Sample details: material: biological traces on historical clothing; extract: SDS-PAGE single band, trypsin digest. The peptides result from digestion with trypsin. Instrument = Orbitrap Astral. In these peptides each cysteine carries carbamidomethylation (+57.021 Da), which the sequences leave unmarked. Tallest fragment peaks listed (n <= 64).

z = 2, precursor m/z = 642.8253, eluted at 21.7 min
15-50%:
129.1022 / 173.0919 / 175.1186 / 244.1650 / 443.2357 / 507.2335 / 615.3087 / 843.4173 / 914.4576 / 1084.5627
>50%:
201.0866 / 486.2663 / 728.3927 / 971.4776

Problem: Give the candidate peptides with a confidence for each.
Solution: AELGADLEPVDR
Confidence: 99%
Other candidates: none close

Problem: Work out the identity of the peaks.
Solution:
y(9)	971.4776
b(2)	201.0866
y(6)	728.3927
y(4)	486.2663
a(2)	173.0919
y(5)	615.3087
y(1)	175.1186
y(10)	1084.5627
y(7)	843.4173
y(8)	914.4576

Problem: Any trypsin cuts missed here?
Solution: Missed sites: 0.